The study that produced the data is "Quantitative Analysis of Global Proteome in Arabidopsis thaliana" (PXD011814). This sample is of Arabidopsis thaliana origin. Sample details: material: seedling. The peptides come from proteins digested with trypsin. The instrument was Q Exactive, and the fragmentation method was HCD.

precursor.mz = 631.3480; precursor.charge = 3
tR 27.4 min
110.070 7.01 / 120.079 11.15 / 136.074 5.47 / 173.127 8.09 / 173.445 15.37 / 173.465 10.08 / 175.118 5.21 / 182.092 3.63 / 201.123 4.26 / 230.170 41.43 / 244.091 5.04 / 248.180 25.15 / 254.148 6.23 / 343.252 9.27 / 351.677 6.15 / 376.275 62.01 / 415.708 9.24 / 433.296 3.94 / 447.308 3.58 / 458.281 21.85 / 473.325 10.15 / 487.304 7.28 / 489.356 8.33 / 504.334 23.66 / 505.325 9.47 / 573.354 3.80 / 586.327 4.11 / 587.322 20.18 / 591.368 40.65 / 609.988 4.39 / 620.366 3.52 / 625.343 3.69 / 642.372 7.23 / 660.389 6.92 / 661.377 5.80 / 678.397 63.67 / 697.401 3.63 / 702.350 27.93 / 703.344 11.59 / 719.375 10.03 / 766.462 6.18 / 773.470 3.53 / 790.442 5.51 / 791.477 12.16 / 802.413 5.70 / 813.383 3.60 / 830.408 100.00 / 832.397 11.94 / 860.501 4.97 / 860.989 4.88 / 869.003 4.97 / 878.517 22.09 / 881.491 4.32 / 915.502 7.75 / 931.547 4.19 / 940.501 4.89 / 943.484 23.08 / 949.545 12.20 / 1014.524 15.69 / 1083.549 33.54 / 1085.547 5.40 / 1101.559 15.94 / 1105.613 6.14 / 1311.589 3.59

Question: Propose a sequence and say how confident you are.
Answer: [TMT6plex]-LN[Deamidated]EDQLASLSSQK[TMT6plex] [secure]

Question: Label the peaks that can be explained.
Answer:
| m/z | ion |
|---|---|
| 173.127 | internal-SL-CO |
| 201.123 | internal-SL |
| 230.170 | tag ion |
| 244.091 | internal-DQ |
| 343.252 | b1 |
| 376.275 | y1 |
| 458.281 | b2 |
| 487.304 | y2-NH3 |
| 504.334 | y2 |
| 573.354 | y3-H2O |
| 587.322 | b3 |
| 591.368 | y3 |
| 625.343 | p-H2O³⁺ |
| 660.389 | y4-H2O |
| 661.377 | y4-NH3 |
| 678.397 | y4 |
| 702.350 | b4 |
| 773.470 | y5-H2O |
| 791.477 | y5 |
| 802.413 | a5 |
| 813.383 | b5-NH3 |
| 830.408 | b5 |
| 860.501 | y6-H2O |
| 878.517 | y6 |
| 915.502 | a6 |
| 931.547 | y7-H2O |
| 943.484 | b6 |
| 949.545 | y7 |
| 1014.524 | b7 |
| 1083.549 | b8-H2O |
| 1101.559 | b8 |

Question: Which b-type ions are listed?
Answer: b1, b2, b3, b4, b5, b6, b7 and b8.

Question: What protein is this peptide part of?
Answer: Trigger factor-like protein TIG, Chloroplastic (TIG, Q8S9L5), residues 445 to 457 (not unique: other genes encoding it, 1).

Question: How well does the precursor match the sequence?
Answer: That is an error of -4.4 ppm, since the calculated m/z is 631.3507.

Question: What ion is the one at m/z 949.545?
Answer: Ion y7 is the peak at m/z 949.545: the last 7 residues (ASLSSQK), charge 1+.